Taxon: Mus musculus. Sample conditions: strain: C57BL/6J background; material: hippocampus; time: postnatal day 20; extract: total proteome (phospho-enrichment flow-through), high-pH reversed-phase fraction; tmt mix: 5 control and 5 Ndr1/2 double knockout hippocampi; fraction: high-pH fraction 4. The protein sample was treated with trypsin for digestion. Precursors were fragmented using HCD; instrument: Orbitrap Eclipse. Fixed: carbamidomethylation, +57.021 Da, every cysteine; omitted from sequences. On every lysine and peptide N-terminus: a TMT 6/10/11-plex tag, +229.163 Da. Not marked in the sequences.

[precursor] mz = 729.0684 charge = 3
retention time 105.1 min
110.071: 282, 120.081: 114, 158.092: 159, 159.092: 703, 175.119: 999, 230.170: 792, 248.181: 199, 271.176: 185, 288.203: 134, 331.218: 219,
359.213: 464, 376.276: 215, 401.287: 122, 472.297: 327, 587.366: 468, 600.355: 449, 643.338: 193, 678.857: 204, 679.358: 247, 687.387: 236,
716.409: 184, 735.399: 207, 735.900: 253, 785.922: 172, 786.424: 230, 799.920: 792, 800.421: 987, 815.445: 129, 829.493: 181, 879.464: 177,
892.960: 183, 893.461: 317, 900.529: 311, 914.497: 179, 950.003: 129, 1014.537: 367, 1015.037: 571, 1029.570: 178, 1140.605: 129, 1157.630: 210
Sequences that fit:
1. ELQSQGRQEALEWLIR (0.99)
Modified residues: only the fixed ones
Share of listed intensity explained: 79%
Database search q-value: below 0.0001
Protein match: Xaa-Pro aminopeptidase 1 (Xpnpep1, Q6P1B1)
Neutral mass: 2184.183 Da
Fragment annotation: y1+ 175.12, b12++ isotope 800.42, cleaved tag 230.17, b12++ 799.92, imm(W) 159.09, y4+ 587.37, b1+ 359.21, b3+ 600.36, b2+ 472.30, b13++ isotope 893.46, y7+ 900.53, b11++ isotope 735.90, b10++ isotope 679.36, b4+ 687.39, a1+ 331.22, y9+ 1157.63, b11++ 735.40, b10++ 678.86, b9++ 643.34, y2-NH3+ 271.18, y5+ 716.41, b13++ 892.96, y6+ 829.49, y8+ 1029.57, y1-NH3+ 158.09, y2+ 288.20, y9-NH3+ 1140.61, b5+ 815.45, y3+ 401.29